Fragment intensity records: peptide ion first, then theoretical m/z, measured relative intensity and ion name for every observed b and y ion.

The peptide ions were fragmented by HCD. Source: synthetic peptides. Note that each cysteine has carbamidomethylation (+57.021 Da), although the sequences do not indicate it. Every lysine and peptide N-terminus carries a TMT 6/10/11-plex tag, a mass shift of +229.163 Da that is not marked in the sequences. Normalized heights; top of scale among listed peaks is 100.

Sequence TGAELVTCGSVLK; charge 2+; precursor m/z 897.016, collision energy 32
    331.218 = 31 b1
    376.276 = 100 y1
    388.239 = 17 b2
    459.276 = 34 b3
    489.360 = 62 y2
    588.319 = 94 b4
    588.428 = 19 y3
    675.460 = 15 y4
    701.403 = 94 b5
    732.482 = 36 y5
    800.472 = 88 b6
    892.512 = 38 y6
    901.519 = 28 b7
    993.560 = 90 y7
    1061.550 = 12 b8
    1092.628 = 41 y8
    1118.571 = 10 b9
    1304.672 = 20 b11
    1334.755 = 13 y10
    1405.792 = 5 y11
    1417.756 = 20 b12
    1462.814 = 17 y12

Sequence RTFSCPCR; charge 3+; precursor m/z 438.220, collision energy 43
    175.119 = 100 y1
    193.639 = 9 b1^2
    216.605 = 4 y3^2
    244.163 = 4 b2^2
    317.697 = 4 b3^2
    335.150 = 18 y2
    361.213 = 9 b4^2
    432.202 = 42 y3
    441.229 = 5 b5^2
    592.233 = 10 y4
    679.265 = 14 y5
    721.419 = 4 b4
    826.333 = 5 y6
    927.381 = 5 y7

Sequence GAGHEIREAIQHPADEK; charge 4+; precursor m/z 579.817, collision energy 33
    276.658 = 5 b4^2
    287.192 = 4 b1
    341.180 = 9 b5^2
    358.229 = 5 b2
    376.276 = 52 y1
    384.210 = 6 b9^3
    394.721 = 35 y5^2
    397.722 = 3 b6^2
    415.250 = 10 b3
    464.591 = 5 b11^3
    475.772 = 7 b7^2
    505.318 = 50 y2
    510.278 = 6 b12^3
    540.293 = 13 b8^2
    552.309 = 13 b4
    566.308 = 3 b14^3
    575.812 = 39 b9^2
    620.345 = 70 y3
    632.354 = 47 b10^2
    681.352 = 20 b5
    691.382 = 73 y4
    696.383 = 100 b11^2
    764.913 = 22 b12^2
    788.435 = 52 y5
    794.436 = 4 b6
    813.439 = 4 b13^2
    1150.617 = 3 b9
    1237.674 = 4 y9
    1263.701 = 5 b10
    1391.759 = 12 b11

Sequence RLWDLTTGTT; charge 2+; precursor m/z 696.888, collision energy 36
    120.066 = 25 y1
    221.113 = 38 y2
    386.271 = 15 b1
    457.276 = 21 b5^2
    507.800 = 19 b6^2
    586.835 = 48 b8^2
    637.359 = 35 b9^2
    800.462 = 100 b4
    913.546 = 29 b5
    1014.593 = 19 b6
    1172.662 = 19 b8

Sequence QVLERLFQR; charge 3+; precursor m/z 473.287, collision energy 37
    120.081 = 17 immonium F
    175.119 = 56 y1
    282.169 = 1 y4^2
    303.178 = 13 y2
    358.229 = 74 b1
    360.219 = 32 y5^2
    424.741 = 2 y6^2
    428.266 = 43 b5^2
    450.246 = 41 y3
    457.297 = 100 b2
    481.283 = 10 y7^2
    484.808 = 18 b6^2
    530.817 = 17 y8^2
    558.342 = 32 b7^2
    563.330 = 55 y4
    570.381 = 44 b3
    622.372 = 38 b8^2
    699.424 = 26 b4
    719.431 = 1 y5
    961.558 = 2 y7
    1060.626 = 2 y8
    1115.677 = 1 b7

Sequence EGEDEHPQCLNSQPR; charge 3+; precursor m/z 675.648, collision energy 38
    175.119 = 6 y1
    272.172 = 21 y2
    359.213 = 10 b1
    400.230 = 5 y3
    416.234 = 3 b2
    463.706 = 27 b6^2
    487.262 = 12 y4
    501.743 = 3 y8^2
    512.233 = 4 b7^2
    545.277 = 12 b3
    550.269 = 57 y9^2
    576.262 = 11 b8^2
    601.305 = 25 y5
    618.799 = 6 y10^2
    656.277 = 7 b9^2
    660.304 = 98 b4
    683.320 = 6 y11^2
    712.819 = 2 b10^2
    714.389 = 22 y6
    740.833 = 1 y12^2
    769.841 = 5 b11^2
    789.346 = 100 b5
    805.355 = 1 y13^2
    813.357 = 2 b12^2
    833.866 = 2 y14^2
    874.420 = 58 y7
    877.386 = 2 b13^2
    926.405 = 42 b6
    1002.479 = 23 y8
    1099.531 = 63 y9
    1236.590 = 1 y10

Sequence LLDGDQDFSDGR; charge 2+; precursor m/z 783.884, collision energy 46
    175.119 = 20 y1
    232.140 = 100 y2
    343.254 = 37 b1
    347.167 = 4 y3
    434.199 = 3 y4
    456.338 = 12 b2
    571.365 = 22 b3
    581.268 = 21 y5
    628.387 = 7 b4
    696.295 = 1 y6
    743.414 = 15 b5
    824.353 = 5 y7
    871.472 = 1 b6
    986.499 = 4 b7
    996.402 = 5 y9

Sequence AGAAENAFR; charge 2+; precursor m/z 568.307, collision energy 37
    175.119 = 100 y1
    301.207 = 29 b1
    322.187 = 6 y2
    358.229 = 12 b2
    393.224 = 6 y3
    429.266 = 23 b3
    500.303 = 34 b4
    507.267 = 41 y4
    629.346 = 46 b5
    707.347 = 5 y6
    743.389 = 38 b6
    778.384 = 5 y7
    814.426 = 41 b7
    835.406 = 26 y8
    961.494 = 17 b8

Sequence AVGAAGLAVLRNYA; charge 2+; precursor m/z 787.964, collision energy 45
    253.118 = 5 y2
    301.207 = 100 b1
    367.161 = 2 y3
    400.276 = 30 b2
    457.297 = 32 b3
    523.262 = 6 y4
    528.334 = 32 b4
    599.371 = 21 b5
    604.887 = 3 b11^2
    636.346 = 6 y5
    656.393 = 95 b6
    661.909 = 1 b12^2
    735.415 = 4 y6
    769.477 = 40 b7
    806.452 = 5 y7
    840.514 = 38 b8
    919.536 = 2 y8
    939.582 = 9 b9
    976.557 = 6 y9
    1047.595 = 4 y10
    1052.667 = 2 b10
    1118.632 = 2 y11
    1175.653 = 11 y12
    1274.722 = 7 y13

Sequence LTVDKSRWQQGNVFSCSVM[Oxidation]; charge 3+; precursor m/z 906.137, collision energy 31
    166.053 = 100 y1
    265.122 = 42 y2
    343.254 = 8 b1
    352.154 = 16 y3
    444.302 = 3 b2
    512.184 = 11 y4
    543.370 = 3 b3
    599.216 = 8 y5
    629.898 = 8 b7^2
    658.397 = 26 b4
    746.285 = 3 y6
    786.967 = 11 b9^2
    850.996 = 5 b10^2
    936.528 = 32 b12^2
    986.062 = 37 b13^2
    1030.006 = 5 y15^2
    1059.597 = 37 b14^2
    1103.113 = 21 b15^2
    1183.128 = 8 b16^2
    1226.644 = 24 b17^2
    1276.178 = 8 b18^2

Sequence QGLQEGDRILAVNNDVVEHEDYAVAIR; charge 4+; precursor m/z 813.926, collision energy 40
    175.119 = 25 y1
    288.203 = 3 y2
    358.229 = 10 b1
    359.240 = 9 y3
    415.250 = 8 b2
    458.309 = 5 y4
    528.334 = 11 b3
    529.346 = 13 y5
    537.272 = 13 y9^2
    557.296 = 10 b8^2
    601.794 = 2 y10^2
    613.838 = 7 b9^2
    651.328 = 2 y11^2
    656.393 = 17 b4
    670.380 = 21 b10^2
    692.409 = 42 y6
    700.862 = 2 y12^2
    705.899 = 41 b11^2
    755.433 = 27 b12^2
    785.435 = 8 b5
    807.436 = 30 y7
    812.454 = 23 b13^2
    842.457 = 2 b6
    854.431 = 4 b21^3
    869.476 = 8 b14^2
    926.989 = 100 b15^2
    936.479 = 39 y8
    957.484 = 10 b7
    976.524 = 15 b16^2
    1026.058 = 5 b17^2
    1073.537 = 26 y9
    1090.579 = 7 b18^2
    1202.580 = 20 y10
    1301.648 = 11 y11
    1400.717 = 2 y12
    1410.790 = 2 b11